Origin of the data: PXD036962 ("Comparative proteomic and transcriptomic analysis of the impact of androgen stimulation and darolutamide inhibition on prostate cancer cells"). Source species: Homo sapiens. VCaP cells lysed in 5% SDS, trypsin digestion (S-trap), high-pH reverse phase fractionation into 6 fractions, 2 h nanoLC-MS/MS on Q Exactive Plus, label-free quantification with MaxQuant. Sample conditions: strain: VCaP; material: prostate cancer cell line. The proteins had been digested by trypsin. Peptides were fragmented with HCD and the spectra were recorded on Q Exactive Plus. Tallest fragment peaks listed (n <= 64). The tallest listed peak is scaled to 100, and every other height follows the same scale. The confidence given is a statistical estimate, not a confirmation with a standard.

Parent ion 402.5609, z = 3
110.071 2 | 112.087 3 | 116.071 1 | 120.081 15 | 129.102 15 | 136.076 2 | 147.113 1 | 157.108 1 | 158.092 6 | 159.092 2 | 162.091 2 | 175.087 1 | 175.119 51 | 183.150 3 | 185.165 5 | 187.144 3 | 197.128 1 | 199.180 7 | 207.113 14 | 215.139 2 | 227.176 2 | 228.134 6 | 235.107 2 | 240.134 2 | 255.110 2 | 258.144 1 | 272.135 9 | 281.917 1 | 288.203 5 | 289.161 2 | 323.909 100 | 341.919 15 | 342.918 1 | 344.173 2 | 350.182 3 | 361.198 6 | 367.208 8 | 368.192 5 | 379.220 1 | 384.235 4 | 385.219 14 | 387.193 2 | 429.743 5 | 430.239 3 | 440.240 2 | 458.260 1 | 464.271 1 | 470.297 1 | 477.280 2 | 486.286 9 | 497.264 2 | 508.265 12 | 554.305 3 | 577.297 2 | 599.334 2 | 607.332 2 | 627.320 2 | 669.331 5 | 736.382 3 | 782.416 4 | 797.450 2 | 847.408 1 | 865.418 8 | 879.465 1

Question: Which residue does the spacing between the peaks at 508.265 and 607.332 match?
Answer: The spacing comes out at 99.067. That corresponds to valine (V), residue mass 99.068.

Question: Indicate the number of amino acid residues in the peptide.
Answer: 9 residues.

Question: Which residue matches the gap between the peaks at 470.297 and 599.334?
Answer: Measured gap 129.037 versus residue mass 129.043: a match to glutamate (E).

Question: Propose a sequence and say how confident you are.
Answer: LVKEEVFWR
Probability correct: 0.99

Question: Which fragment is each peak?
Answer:
| m/z | ion |
|---|---|
| 112.087 | immonium R-NH3 |
| 120.081 | immonium F |
| 157.108 | y1-H2O+ |
| 158.092 | y1-NH3+ |
| 159.092 | immonium W |
| 175.119 | y1+ |
| 185.165 | a2+ |
| 344.173 | y2-NH3+ |
| 361.198 | y2+ |
| 470.297 | b4+ |
| 497.264 | y7++ |
| 508.265 | y3+ |
| 599.334 | b5+ |
| 607.332 | y4+ |
| 736.382 | y5+ |
| 847.408 | y6-H2O+ |
| 865.418 | y6+ |